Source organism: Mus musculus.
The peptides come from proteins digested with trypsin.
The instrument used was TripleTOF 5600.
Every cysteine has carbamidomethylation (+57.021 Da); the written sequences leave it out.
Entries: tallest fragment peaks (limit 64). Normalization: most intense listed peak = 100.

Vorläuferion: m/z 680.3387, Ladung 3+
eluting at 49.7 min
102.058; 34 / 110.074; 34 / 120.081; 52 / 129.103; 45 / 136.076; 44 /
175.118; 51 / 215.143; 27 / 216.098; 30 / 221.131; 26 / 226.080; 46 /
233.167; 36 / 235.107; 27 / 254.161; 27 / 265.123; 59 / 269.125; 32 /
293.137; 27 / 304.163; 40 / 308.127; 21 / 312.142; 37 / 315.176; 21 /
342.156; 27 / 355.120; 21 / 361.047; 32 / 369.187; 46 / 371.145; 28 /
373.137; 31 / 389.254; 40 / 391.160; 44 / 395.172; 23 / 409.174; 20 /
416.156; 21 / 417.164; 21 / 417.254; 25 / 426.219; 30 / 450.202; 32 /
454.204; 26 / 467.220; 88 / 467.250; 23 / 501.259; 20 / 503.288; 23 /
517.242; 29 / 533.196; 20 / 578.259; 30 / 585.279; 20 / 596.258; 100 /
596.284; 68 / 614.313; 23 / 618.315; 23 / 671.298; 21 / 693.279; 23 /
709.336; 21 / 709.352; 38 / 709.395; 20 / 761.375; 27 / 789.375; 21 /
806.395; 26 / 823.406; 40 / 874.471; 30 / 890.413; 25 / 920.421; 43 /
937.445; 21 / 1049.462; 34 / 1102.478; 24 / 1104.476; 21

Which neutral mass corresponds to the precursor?
The m/z less the proton mass (1.00728), all multiplied by 3, is 2037.994 Da.

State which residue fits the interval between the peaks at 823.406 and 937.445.
The gap comes to 114.039. The residue that fits is asparagine (N), residue mass 114.043.

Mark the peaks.
175.12 is y1 +R; 304.16 is y2 +E; 467.22 is y3 +Y; 596.26 is y4 +E; 709.35 is y5 +I; 823.41 is y6 +N; 937.45 is y7 +N; 389.25 is b3 +IKF; 874.47 is b7; 450.20 is y3-NH3; 578.26 is y4-H2O; 920.42 is y7-NH3; 1049.46 is y8-NH3; 890.41 is y14-H2O^2; 373.14 is internal-ENE; 120.08 is imm F; 136.08 is imm Y

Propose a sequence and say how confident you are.
IKFLENEVENNIEYER (high)

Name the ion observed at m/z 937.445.
The identity of the m/z 937.445 peak is y7: the last 7 residues (NNIEYER), charge 1+.

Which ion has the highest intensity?
The ion y4 gives the peak at m/z 596.258; it corresponds to the last 4 residues (EYER), charge 1+.